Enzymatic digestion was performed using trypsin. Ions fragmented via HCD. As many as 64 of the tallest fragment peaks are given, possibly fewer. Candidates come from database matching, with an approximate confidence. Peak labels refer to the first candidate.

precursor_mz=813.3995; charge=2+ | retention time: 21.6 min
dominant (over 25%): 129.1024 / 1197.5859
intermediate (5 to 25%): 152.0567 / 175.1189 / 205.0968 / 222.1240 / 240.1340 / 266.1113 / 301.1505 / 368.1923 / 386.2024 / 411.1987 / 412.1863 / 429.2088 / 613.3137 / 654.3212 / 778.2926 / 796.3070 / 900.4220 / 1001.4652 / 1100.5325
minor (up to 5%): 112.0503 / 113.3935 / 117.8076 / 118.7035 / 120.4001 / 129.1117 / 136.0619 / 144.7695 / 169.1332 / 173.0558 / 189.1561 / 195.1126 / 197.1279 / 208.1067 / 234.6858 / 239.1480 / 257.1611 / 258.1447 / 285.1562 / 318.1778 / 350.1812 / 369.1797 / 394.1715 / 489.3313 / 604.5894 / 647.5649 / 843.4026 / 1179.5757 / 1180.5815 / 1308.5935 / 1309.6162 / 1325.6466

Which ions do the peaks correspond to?
175.1189,y1+
613.3137,y5+
843.4026,y7+
900.4220,y8+
1001.4652,y9+
1100.5325,y10+
1197.5859,y11+
1325.6466,y12+
173.0558,b1+
301.1505,b2+
429.2088,b3+
1179.5757,y11-H2O+
654.3212,y12-H2O++
411.1987,b3-H2O+
412.1863,b3-NH3+
169.1332,internal-PV-CO
197.1279,internal-PV
240.1340,internal-VTG-H2O
257.1611,internal-KQ
258.1447,internal-VTG
129.1117,immonium R
1180.5815,y11-H2O+ 13C

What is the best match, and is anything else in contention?
1) [Carbamyl]-EKQPVTGTEGAFYR | high, 99%